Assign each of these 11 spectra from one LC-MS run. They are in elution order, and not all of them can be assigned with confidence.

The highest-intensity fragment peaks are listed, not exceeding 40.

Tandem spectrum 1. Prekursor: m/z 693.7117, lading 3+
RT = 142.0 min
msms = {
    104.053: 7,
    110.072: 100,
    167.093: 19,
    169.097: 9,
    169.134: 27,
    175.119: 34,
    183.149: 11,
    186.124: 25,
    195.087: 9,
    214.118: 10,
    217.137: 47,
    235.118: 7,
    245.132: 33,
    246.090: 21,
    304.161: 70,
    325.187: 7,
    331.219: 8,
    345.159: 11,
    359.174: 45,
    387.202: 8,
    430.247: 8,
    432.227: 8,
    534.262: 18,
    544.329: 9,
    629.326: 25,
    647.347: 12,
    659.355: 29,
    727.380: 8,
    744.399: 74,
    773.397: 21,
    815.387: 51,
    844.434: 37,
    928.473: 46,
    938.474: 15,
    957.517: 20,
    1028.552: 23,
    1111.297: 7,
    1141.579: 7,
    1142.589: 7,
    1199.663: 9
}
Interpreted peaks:
175.119 y1
534.262 y6
647.347 y7
744.399 y8
938.474 y10
331.219 b1
544.329 b3
659.355 b4
773.397 b6
844.434 b7
957.517 b8
1028.552 b9
432.227 y9-H2O^2
167.093 int GH-CO
186.124 int NV-CO
195.087 int GH
214.118 int NV
235.118 int HP
325.187 int PLGG
110.072 imm(H)
Match: [TMT6plex]-TNVN[Deamidated]GGAIALGHPLGGSGTR
Conf.: high
Calculated mass: 2078.1072 Da
Protein match: Acetyl-CoA acyltransferase 2 (ACAA2, A0A5F9C1N1)
Residues whose order the peaks leave open: N2-V3, G11-H12, G15-T19

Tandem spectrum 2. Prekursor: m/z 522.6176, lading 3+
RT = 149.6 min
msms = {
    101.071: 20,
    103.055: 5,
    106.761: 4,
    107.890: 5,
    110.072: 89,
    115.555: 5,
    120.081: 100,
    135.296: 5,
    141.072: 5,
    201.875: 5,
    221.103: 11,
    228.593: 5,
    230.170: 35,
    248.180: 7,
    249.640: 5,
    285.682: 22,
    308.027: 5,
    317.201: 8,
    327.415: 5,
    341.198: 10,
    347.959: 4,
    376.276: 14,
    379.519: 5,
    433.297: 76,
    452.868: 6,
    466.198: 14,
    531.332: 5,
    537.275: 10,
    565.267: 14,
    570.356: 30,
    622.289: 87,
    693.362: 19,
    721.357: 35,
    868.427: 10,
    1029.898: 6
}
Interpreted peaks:
376.276 y1
433.297 y2
570.356 y3
285.682 y3^2
317.201 b1
466.198 b2
565.267 b3
622.289 b4
721.357 b5
868.427 b6
341.198 y4-NH3^2
537.275 a3
693.362 a5
101.071 imm(Q)
110.072 imm(H)
120.081 imm(F)
230.170 intact tag
Match: [TMT6plex]-SC[Methylthio]VGVFQHGK[TMT6plex]
Conf.: high
Calculated mass: 1564.8260 Da
Residues whose order the peaks leave open: none

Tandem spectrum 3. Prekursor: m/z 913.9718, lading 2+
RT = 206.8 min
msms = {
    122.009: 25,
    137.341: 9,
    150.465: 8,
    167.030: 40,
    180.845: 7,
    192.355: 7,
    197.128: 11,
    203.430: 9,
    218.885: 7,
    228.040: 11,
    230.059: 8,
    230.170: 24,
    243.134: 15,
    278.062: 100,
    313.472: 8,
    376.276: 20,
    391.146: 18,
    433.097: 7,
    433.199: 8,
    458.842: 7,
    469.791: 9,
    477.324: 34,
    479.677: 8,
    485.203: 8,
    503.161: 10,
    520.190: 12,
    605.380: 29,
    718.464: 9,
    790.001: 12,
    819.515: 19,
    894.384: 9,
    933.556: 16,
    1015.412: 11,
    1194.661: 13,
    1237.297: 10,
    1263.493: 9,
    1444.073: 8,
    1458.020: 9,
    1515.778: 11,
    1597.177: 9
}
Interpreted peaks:
376.276 y1
477.324 y2
605.380 y3
718.464 y4
819.515 y5
933.556 y6
1194.661 y8
278.062 b2
391.146 b3
520.190 b4
894.384 b7
503.161 b4-NH3
122.009 a1
243.134 int LE
230.170 intact tag
Match: C[Methylthio]QLEINFNTLQTK[TMT6plex]
Conf.: high
Calculated mass: 1825.9269 Da
Residues whose order the peaks leave open: C1-Q2, N6-F7

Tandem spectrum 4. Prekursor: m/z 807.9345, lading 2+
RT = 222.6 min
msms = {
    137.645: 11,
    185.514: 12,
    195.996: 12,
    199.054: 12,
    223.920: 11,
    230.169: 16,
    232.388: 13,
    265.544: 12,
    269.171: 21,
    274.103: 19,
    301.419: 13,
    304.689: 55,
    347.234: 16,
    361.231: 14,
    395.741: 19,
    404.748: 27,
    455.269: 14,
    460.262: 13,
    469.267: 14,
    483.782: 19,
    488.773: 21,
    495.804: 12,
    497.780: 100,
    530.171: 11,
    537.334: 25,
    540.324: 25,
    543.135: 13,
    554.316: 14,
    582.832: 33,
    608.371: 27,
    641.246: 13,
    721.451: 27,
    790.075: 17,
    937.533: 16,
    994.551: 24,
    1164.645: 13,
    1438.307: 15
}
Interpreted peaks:
537.334 b3
608.371 b4
721.451 b5
937.533 b7
469.267 b7^2
994.551 b8
497.780 b8^2
554.316 b9^2
1164.645 b10
582.832 b10^2
460.262 b7-H2O^2
488.773 b8-H2O^2
274.103 int SEG
230.169 intact tag
Match: [TMT6plex]-VAHALSEGLGVIAC[Methylthio]
Conf.: high
Calculated mass: 1613.8472 Da
Protein match: Triosephosphate isomerase (TPI1, P00939)
Residues whose order the peaks leave open: V1-H3, S6-E7, V11-C14

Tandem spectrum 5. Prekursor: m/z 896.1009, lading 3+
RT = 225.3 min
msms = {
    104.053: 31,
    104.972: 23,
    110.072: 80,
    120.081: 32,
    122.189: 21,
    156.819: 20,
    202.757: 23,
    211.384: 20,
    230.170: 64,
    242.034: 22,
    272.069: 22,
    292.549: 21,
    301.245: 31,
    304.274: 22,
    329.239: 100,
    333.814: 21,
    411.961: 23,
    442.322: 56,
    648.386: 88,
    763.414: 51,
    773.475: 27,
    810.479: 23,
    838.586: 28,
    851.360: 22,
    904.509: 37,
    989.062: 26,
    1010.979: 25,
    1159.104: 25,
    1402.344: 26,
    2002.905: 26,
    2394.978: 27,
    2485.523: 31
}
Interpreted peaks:
648.386 y5
763.414 y6
329.239 b1
442.322 b2
773.475 b5
904.509 b6
301.245 a1
104.053 imm(M)
110.072 imm(H)
120.081 imm(F)
230.170 intact tag
Match: [TMT6plex]-VIPSFMC[Methylthio]QAGDFTNHN[Deamidated]GTGGK[TMT6plex]
Conf.: medium

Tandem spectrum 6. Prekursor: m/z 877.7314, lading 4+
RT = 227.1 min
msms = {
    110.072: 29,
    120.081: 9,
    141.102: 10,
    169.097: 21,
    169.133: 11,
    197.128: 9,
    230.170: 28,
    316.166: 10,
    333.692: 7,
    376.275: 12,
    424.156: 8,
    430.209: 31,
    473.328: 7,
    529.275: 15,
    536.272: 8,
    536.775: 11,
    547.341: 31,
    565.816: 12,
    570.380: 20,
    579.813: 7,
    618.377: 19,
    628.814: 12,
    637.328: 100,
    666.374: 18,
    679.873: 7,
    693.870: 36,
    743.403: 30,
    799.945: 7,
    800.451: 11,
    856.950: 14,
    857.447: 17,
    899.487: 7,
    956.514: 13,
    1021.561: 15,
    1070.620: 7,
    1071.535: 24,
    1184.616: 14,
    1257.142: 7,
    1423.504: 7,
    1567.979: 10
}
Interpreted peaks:
376.275 y1
547.341 y3
618.377 y4
899.487 y7
956.514 y8
1071.535 y9
536.272 y9^2
1184.616 y10
856.950 y15^2
666.374 b4
333.692 b4^2
1021.561 b8
579.813 b9^2
637.328 b10^2
693.870 b11^2
743.403 b12^2
799.945 b13^2
628.814 b10-NH3^2
141.102 int PA-CO
169.097 int PA
169.133 int PV-CO
197.128 int PV
316.166 int PAF
424.156 int GNHD
430.209 int PAFN
529.275 int PAFNV
110.072 imm(H)
120.081 imm(F)
230.170 intact tag
536.775 y9^2 13C
800.451 b13^2 13C
857.447 y15^2 13C
Match: [TMT6plex]-HIADLAGNHDLVLPVPAFNVIN[Deamidated]GGSHAGNK[TMT6plex] selected as M+1
Conf.: fairly high
Calculated mass: 3505.8836 Da
Protein match: Beta-enolase (ENO3, P25704)
Residues whose order the peaks leave open: H1-D4, L5-N8, P14-V15, P16-V20, G24-H26, G28-N29

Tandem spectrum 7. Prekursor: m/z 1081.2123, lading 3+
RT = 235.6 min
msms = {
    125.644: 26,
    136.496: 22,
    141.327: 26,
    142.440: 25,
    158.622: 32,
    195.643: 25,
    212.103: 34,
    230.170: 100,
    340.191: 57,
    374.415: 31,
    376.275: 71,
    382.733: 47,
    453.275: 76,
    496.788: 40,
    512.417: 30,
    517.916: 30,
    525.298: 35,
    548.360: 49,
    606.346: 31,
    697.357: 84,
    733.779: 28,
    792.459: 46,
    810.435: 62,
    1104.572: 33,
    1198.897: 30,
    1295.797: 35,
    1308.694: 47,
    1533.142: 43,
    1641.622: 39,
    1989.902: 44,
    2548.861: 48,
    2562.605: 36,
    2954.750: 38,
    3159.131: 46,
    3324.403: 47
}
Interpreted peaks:
376.275 y1
548.360 y3
697.357 y4
810.435 y5
1104.572 y7
525.298 b3
340.191 b5^2
792.459 b6
453.275 b7^2
496.788 b8^2
1308.694 b11
212.103 int PN
230.170 intact tag
Match: [TMT6plex]-HTGPGILSMANAGPNTN[Deamidated]GSQFFIC[Methylthio]TAK[TMT6plex] selected as M+2
Conf.: medium
Alternative assignments: [TMT6plex]-HTGPGILSMANAGPN[Deamidated]TNGSQFFIC[Methylthio]TAK[TMT6plex] selected as M+2 - very low; [TMT6plex]-HTGPGILSMANAGPNTNGSQ[Deamidated]FFIC[Methylthio]TAK[TMT6plex] selected as M+2 - very low

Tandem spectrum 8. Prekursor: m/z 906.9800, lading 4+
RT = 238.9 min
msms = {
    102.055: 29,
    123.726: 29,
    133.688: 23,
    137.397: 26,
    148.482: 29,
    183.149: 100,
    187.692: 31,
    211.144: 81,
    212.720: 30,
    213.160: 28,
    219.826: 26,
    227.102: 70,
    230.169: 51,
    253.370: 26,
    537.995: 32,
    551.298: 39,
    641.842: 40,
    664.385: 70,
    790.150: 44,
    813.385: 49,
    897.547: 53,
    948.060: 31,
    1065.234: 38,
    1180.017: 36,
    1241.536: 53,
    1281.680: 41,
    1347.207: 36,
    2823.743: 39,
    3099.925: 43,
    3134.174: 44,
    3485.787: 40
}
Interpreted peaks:
897.547 y5
1281.680 y9
551.298 b3
664.385 b4
813.385 b5
1241.536 b9
102.055 imm(E)
230.169 intact tag
Match: [TMT6plex]-YASIC[Methylthio]QQN[Deamidated]GIVPIVEPEILPDGDHDLK[TMT6plex]R
Conf.: low

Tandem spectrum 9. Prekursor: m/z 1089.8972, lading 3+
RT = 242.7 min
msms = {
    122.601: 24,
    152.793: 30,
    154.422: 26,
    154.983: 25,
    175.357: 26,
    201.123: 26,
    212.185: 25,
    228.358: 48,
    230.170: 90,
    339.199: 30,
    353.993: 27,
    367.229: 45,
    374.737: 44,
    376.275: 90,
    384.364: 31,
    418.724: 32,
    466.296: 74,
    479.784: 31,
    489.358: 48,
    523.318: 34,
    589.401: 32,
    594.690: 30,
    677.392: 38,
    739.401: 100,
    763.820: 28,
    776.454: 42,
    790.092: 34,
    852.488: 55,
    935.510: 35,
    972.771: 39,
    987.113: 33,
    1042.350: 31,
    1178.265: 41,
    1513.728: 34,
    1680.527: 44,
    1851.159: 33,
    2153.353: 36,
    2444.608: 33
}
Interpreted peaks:
376.275 y1
489.358 y2
739.401 y4
852.488 y5
367.229 b1
466.296 b2
523.318 b3
677.392 b5
339.199 b5^2
776.454 b6
479.784 b8-H2O^2
230.170 intact tag
Match: [TMT6plex]-HVGPGVLSMANAGPNTN[Deamidated]GSQFFIC[Methylthio]TIK[TMT6plex] selected as M+2
Conf.: low
Alternative assignments: [TMT6plex]-HVGPGVLSMANAGPN[Deamidated]TNGSQFFIC[Methylthio]TIK[TMT6plex] selected as M+2 - very low; [TMT6plex]-HVGPGVLSMAN[Deamidated]AGPNTNGSQFFIC[Methylthio]TIK[TMT6plex] selected as M+2 - very low

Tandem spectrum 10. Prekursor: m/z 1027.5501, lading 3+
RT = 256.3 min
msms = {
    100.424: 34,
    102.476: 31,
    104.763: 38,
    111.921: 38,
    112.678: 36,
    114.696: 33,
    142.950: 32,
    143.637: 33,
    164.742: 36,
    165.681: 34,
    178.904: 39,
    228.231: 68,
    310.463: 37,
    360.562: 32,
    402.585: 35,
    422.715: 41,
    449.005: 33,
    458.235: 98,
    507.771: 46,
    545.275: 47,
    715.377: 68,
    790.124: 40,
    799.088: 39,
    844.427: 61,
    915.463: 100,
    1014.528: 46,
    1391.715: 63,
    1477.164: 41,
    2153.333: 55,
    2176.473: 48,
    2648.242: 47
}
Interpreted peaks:
545.275 b3
715.377 b5
844.427 b6
915.463 b7
1014.528 b8
Match: [TMT6plex]-AEDVAEAVIYVLSTPPHVQIGDIQMR
Conf.: low

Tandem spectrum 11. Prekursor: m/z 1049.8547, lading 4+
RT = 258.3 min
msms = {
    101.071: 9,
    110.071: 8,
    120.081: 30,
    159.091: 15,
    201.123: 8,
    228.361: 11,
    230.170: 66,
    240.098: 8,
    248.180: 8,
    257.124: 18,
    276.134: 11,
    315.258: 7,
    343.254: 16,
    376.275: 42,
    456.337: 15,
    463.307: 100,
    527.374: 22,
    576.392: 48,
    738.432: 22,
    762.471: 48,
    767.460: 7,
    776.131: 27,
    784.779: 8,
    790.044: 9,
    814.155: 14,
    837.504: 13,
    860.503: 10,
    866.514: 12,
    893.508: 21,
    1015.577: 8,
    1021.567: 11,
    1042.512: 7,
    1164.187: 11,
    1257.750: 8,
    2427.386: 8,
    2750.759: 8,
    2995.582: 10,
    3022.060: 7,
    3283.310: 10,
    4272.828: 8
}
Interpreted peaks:
376.275 y1
463.307 y2
576.392 y3
762.471 y4
893.508 y5
1021.567 y6
343.254 b1
456.337 b2
527.374 b3
738.432 b16^3
776.131 b17^3
837.504 b19^3
866.514 b20^3
315.258 a1
201.123 int SI
257.124 int QQ
276.134 int FQ
101.071 imm(Q)
120.081 imm(F)
159.091 imm(W)
230.170 intact tag
Match: [TMT6plex]-IIAPPERK[TMT6plex]YSVWIGGSILASLSTFQQMWISK[TMT6plex] selected as M+2
Conf.: fairly high
Calculated mass: 4193.3684 Da
Residues whose order the peaks leave open: P4-S16, L18-A19, L21-Q25

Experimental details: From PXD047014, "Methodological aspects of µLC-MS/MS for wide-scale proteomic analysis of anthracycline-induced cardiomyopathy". Organism: Oryctolagus cuniculus. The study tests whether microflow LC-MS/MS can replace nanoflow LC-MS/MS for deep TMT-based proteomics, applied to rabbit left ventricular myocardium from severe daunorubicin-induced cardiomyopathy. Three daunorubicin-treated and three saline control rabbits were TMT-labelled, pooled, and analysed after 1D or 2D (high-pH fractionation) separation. Recorded for this sample: strain: New Zealand White; material: left ventricular myocardium; tmt channels: daunorubicin-treated and saline control, 3 animals each. The peptides result from digestion with trypsin. Acquisition: HCD on Q Exactive.